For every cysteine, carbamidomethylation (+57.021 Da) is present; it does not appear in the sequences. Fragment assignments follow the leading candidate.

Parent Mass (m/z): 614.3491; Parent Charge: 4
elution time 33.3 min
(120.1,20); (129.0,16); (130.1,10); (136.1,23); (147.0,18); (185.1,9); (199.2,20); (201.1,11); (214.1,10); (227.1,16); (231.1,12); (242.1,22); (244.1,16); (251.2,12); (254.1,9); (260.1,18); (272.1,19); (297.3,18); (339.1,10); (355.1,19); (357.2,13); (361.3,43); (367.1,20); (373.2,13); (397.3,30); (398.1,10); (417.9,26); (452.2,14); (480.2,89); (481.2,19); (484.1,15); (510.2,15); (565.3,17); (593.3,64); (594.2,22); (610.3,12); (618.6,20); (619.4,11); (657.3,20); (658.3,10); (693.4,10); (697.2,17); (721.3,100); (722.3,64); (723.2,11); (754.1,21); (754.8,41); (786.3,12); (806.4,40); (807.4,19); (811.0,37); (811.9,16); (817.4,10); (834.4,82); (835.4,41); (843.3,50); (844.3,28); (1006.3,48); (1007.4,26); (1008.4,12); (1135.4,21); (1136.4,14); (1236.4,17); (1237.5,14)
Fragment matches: y(1) at 147.0, y(2) at 260.1, y(3) at 397.3, y(3)++ at 199.2, y(4) at 510.2, y(5) at 657.3, y(6) at 786.3, y(7) at 843.3, y(8) at 1006.3, y(9) at 1135.4, y(10) at 1236.4, y(10)++ at 618.6, y(13)++ at 754.8, y(14)++ at 811.0, b(2) at 254.1, b(3) at 367.1, b(4) at 480.2, b(5) at 593.3, b(5)++ at 297.3, b(6) at 721.3, b(6)++ at 361.3, b(7) at 834.4, b(7)++ at 417.9, b(14)++ at 806.4, b(7)-NH3 at 817.4, a(1) at 129.0, a(3) at 339.1, a(4) at 452.2, a(5) at 565.3, a(6) at 693.4, imm(F) at 120.1, imm(Y) at 136.1, y(3) isotope at 398.1, b(4) isotope at 481.2, b(5) isotope at 594.2, y(5) isotope at 658.3, b(7) isotope at 835.4, y(7) isotope at 844.3, y(8) isotope at 1007.4, y(9) isotope at 1136.4, y(10) isotope at 1237.5
Candidate: RPLILQLIN(+0.98)GVTEYGEFLHIK (85%); else anything else (15%)
Mods: deamidation on N9
Molecular formula: C115H184N28O31
Monoisotopic mass: 2453.3682 Da
Matched intensity: 75%
Bond coverage: 17 of 20
Protein: Dynamin (shi, P27619)
Protein positions: 62-82
Organism: Drosophila melanogaster
Neutral mass: 2453.367 Da
Residues the ladder does not order: R1-P2, N9-V11

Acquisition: Organisms in this study: Drosophila melanogaster and Homo sapiens. Experimental condition: strain: S2. Peptides were generated by digestion with trypsin. Tandem mass spectra were obtained on Orbitrap Fusion. The fragment scans are low resolution (about ±0.5 m/z).